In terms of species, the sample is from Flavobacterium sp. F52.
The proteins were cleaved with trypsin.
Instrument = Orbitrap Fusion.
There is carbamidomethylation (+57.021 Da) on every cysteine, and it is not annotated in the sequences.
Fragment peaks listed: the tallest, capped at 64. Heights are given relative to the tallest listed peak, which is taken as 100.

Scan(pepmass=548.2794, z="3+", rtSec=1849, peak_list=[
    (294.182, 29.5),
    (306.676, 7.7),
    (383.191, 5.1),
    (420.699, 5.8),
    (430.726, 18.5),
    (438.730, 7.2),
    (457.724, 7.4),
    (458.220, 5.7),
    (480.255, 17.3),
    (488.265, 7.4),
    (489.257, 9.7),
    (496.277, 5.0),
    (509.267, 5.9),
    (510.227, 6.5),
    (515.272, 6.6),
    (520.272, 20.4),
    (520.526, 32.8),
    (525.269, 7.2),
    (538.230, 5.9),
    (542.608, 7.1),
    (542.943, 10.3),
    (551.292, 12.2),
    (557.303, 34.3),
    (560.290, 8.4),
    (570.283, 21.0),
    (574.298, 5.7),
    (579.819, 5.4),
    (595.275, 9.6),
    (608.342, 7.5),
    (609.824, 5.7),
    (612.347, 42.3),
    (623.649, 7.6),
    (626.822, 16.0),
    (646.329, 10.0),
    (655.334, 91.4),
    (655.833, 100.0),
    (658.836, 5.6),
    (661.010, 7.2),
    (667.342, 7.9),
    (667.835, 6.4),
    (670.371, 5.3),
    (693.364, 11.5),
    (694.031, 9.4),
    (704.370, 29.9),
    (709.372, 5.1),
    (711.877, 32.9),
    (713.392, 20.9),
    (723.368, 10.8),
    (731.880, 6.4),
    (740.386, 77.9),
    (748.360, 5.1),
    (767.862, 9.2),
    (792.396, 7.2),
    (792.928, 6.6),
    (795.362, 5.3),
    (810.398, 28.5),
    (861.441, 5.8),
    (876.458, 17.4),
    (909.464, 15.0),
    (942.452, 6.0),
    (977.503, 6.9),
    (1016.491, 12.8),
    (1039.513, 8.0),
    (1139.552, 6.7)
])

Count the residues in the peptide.
The peptide is 15 residues long.

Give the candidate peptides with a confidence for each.
YGIGLTEVSKDADFK, probability 99%

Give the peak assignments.
y12²⁺ M+1 (655.833), y12²⁺ (655.334), y14²⁺ (740.386), y13²⁺ (711.877), y2 (294.182), y7 (810.398), y10²⁺ (570.283), y11²⁺ (626.822), y8 (909.464), y6 (723.368), precursor-NH3³⁺ M+1 (542.943), y12-H2O²⁺ (646.329), y5 (595.275), y7-H2O (792.396), precursor-NH3³⁺ (542.608), y10 (1139.552), y14-NH3²⁺ (731.880)
Probably mixed in: LPLFHHLDVAATYTPRPDK [z=4] - y5 (612.347), y6 (713.392), y7 (876.458), y8 (977.503)